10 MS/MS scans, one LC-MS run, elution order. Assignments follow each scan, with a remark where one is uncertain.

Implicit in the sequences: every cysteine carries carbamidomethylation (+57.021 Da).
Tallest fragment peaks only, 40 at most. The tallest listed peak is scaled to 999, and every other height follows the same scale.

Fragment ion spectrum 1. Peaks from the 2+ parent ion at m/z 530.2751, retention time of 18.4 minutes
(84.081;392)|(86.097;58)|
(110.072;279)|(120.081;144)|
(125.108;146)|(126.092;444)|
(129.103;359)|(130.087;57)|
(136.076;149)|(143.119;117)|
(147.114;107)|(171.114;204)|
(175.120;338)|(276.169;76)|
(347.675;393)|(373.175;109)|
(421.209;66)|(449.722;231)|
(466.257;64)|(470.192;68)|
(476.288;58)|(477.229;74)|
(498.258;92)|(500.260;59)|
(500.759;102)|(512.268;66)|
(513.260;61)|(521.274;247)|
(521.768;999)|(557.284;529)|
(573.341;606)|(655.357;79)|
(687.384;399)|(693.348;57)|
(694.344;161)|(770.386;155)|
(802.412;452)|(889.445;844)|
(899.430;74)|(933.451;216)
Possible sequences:
  [+42.0106]-KSDNPSITR: 0.85
Organism: Prevotella intermedia; Measured neutral mass: 1058.536 Da; Residues the ladder does not order: S6-I7
Matched peaks: parent-NH3 2+ = 521.768, y8 = 889.445, y5 = 573.341, y7 = 802.412, y6 = 687.384, Imm-K-NH3 = 84.081, y1 = 175.120, parent-H2O 2+ = 521.274, b1 = 171.114, a1 = 143.119, b3 = 373.175, y2 = 276.169, b4-NH3 = 470.192, Imm-L/I = 86.097, y4 = 476.288

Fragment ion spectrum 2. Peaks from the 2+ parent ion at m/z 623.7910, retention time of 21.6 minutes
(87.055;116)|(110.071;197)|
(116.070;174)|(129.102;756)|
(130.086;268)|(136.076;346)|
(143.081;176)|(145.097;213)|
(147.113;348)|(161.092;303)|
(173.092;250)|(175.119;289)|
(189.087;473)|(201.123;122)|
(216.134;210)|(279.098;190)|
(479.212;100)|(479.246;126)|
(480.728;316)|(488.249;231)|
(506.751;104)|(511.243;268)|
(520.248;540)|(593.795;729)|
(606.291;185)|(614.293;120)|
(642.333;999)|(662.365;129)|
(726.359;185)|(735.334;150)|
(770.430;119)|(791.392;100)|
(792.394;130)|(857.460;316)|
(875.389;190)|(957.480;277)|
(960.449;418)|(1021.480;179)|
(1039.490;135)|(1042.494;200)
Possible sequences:
  TANPQQ[+0.9840]AEQMK: 0.95
Measured neutral mass: 1245.567 Da; Residues the ladder does not order: T1-A2, P4-Q5, A7-M10
Matched peaks: y1-H2O = 129.102, y8 = 960.449, y1 = 147.113, y8 2+ = 480.728, y1-NH3 = 130.086, b2 = 173.092, a2 = 145.097, y5 = 606.291, y6 = 735.334, Imm-N = 87.055

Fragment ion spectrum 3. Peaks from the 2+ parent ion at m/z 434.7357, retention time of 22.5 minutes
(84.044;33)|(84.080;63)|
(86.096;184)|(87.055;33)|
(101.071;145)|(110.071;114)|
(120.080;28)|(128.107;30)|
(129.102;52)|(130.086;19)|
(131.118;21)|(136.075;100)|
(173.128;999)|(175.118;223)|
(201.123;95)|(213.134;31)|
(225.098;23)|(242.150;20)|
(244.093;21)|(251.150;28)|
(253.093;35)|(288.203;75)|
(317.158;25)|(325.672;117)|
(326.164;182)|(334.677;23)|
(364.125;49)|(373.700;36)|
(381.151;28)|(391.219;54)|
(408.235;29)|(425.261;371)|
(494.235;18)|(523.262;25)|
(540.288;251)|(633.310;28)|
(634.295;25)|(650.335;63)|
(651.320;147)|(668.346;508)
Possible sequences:
  SLQN[+0.9840]HLR: 0.99
Measured neutral mass: 867.457 Da; Residues the ladder does not order: none
Matched peaks: a2 = 173.128, y5 = 668.346, y3 = 425.261, y4 = 540.288, y1 = 175.118, Imm-L/I = 86.096, y5-NH3 2+ = 326.164, y5-NH3 = 651.320, Imm-Q = 101.071, Imm-H = 110.071, b2 = 201.123, y2 = 288.203, y6 2+ = 391.219, int(N[+0.9840]H) = 253.093, Imm-Q-NH3 = 84.044, y3-NH3 = 408.235, int(QN[+0.9840]H) = 381.151, int(HL) = 251.150, y4-NH3 = 523.262, int(N[+0.9840]H-CO) = 225.098, y5 2+ = 334.677, int(QN[+0.9840]) = 244.093, int(LQ) = 242.150, int(LQN[+0.9840]H) = 494.235

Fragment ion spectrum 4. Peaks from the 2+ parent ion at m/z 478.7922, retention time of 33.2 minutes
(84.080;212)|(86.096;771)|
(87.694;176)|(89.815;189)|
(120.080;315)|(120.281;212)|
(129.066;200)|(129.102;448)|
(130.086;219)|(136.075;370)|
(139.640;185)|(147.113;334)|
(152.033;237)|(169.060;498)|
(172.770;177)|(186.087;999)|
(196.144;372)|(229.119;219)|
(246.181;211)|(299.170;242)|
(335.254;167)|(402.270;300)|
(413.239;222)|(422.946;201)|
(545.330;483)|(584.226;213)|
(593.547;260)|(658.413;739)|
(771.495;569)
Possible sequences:
  GQILE[+14.0157]GVVK: 0.90
Measured neutral mass: 955.570 Da; Residues the ladder does not order: G1-Q2, G6-V7
Matched peaks: b2 = 186.087, Imm-L/I = 86.096, y6 = 658.413, y7 = 771.495, b2-NH3 = 169.060, y5 = 545.330, y1-H2O = 129.102, y1 = 147.113, y4 = 402.270, b3 = 299.170, int(LE[+14.0157]GV) = 413.239, y1-NH3 = 130.086, Imm-K-NH3 = 84.080, y2 = 246.181

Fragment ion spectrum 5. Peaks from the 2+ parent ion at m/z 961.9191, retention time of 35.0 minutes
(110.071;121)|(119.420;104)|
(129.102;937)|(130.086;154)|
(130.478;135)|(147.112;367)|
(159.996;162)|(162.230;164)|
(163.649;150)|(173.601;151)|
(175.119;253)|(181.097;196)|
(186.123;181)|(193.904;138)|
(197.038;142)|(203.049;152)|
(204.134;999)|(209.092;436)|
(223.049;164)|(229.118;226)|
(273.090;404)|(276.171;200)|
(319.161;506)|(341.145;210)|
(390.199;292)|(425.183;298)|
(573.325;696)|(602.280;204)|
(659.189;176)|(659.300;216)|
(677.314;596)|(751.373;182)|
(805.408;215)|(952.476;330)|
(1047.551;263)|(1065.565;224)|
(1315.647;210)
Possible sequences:
  TM[+15.9949]DDESYLFKGETAN[+0.9840]GK: 0.99
Measured neutral mass: 1921.824 Da; Residues the ladder does not order: T1-E5, S6-Y7, G11-T13
Matched peaks: y2 = 204.134, y1-H2O = 129.102, y7 = 677.314, y3 = 319.161, y1 = 147.112, y9 = 952.476, y4 = 390.199, y10-H2O = 1047.551, y10 = 1065.565, y7-H2O = 659.300, y8 = 805.408, y12 = 1315.647, y6-H2O = 602.280, int(FK) = 276.171, y2-H2O = 186.123, y1-NH3 = 130.086

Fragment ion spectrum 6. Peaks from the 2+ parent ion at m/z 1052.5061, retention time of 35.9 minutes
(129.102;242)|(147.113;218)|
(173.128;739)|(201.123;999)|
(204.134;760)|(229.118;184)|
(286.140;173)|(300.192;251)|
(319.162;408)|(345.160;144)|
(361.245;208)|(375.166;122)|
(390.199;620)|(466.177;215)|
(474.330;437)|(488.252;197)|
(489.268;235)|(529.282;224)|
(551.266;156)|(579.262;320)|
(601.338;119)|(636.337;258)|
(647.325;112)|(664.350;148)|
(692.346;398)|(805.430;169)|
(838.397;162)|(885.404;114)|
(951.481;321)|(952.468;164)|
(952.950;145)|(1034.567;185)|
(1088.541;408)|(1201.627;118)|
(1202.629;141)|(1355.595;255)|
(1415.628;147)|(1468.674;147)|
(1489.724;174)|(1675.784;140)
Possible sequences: unknown
Measured neutral mass: 2102.998 Da

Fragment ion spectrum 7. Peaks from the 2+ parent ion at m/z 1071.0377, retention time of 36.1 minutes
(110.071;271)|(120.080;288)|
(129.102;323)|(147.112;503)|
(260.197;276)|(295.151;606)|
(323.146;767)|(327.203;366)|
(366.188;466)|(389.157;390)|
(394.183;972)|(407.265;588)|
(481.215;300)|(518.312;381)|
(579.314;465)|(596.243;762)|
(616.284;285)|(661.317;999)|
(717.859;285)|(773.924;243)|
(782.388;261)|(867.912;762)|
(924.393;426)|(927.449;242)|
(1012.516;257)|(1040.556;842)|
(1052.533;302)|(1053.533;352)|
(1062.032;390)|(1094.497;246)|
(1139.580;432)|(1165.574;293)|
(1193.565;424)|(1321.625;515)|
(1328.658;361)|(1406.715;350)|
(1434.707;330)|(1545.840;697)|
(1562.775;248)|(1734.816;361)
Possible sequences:
  AGGHASN[+0.9840]GRDIGVQIQGDFLK: 0.99
Measured neutral mass: 2140.061 Da; Residues the ladder does not order: A1-H4, G8-D10, I11-G12, G17-D18
Matched peaks: b14 2+ = 661.317, b5 = 394.183, b4 = 323.146, b7 = 596.243, b18 2+ = 867.912, y14 = 1545.840, a4 = 295.151, y3 = 407.265, b14 = 1321.625, y1 = 147.112, a5 = 366.188, y5 = 579.314, b10 = 924.393, b13 = 1193.565, parent-H2O 2+ = 1062.032, b18 = 1734.816, a15 = 1406.715, b15 = 1434.707, y1-H2O = 129.102, b6 = 481.215, a13 = 1165.574, Imm-F = 120.080, b15 2+ = 717.859, y2 = 260.197, Imm-H = 110.071, b16 = 1562.775, b12 = 1094.497

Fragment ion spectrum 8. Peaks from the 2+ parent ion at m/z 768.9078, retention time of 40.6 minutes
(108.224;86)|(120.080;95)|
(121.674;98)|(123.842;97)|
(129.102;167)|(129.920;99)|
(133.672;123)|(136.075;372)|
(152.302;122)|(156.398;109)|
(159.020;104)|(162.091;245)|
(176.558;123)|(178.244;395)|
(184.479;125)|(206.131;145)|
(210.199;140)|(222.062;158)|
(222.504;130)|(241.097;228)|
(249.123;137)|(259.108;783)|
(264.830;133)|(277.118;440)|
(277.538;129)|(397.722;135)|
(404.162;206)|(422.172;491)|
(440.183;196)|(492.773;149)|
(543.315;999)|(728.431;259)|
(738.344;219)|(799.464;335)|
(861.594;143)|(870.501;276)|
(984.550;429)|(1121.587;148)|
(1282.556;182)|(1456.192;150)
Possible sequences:
  [+42.0106]-FSYLNAAGKPIEGK: 0.80
Measured neutral mass: 1535.801 Da
Matched peaks: y5 = 543.315, b2-H2O = 259.108, b3-H2O = 422.172, b2 = 277.118, y10 = 984.550, Imm-Y = 136.075, y8 = 799.464, y9 = 870.501, y7 = 728.431, a1 = 162.091, b6 = 738.344, b3 = 440.183, y1-H2O = 129.102, y10 2+ = 492.773, a2 = 249.123, Imm-F = 120.080

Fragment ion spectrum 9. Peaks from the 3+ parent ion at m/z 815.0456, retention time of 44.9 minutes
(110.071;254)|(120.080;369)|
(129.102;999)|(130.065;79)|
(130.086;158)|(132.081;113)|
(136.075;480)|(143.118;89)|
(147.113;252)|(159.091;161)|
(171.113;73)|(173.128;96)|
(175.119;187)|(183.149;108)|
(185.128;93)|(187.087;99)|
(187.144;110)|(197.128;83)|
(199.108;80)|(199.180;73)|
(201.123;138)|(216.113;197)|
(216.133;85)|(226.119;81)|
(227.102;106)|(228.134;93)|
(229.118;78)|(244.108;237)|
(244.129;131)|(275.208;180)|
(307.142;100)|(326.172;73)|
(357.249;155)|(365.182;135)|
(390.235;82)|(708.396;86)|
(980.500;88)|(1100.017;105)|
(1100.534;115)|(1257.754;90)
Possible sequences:
  GWESN[+0.9840]WFGGKDFGDNLLEDKK: 0.25
  GWESNWFGGKDFGDN[+0.9840]LLEDKK: 0.20
  GWESNWFGGKDFGDNLLEDKK at M+1: 0.10
Measured neutral mass: 2442.115 Da
Matched peaks, taking the likeliest candidate: y1-H2O = 129.102, Imm-F = 120.080, y1 = 147.113, b2 = 244.108, a2 = 216.113, y2 = 275.208, Imm-W = 159.091, y1-NH3 = 130.086, y3 = 390.235

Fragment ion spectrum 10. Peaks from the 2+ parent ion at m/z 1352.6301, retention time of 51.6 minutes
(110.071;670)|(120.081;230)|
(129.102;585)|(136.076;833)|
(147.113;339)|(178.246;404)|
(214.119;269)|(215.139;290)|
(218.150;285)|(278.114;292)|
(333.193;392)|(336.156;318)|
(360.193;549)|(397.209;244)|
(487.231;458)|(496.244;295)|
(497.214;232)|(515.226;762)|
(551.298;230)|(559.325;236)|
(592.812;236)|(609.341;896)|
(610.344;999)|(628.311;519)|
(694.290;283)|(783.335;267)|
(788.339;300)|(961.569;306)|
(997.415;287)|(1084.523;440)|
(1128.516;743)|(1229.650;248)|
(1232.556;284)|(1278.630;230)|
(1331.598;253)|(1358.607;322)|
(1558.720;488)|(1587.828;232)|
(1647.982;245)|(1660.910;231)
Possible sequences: no peptide assigned
Measured neutral mass: 2703.246 Da

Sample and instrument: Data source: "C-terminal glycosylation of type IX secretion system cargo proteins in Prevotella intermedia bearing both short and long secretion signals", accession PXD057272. Organism(s): Prevotella intermedia ATCC 25611 = DSM 20706. Digestion: trypsin. Run on Orbitrap Fusion Lumos.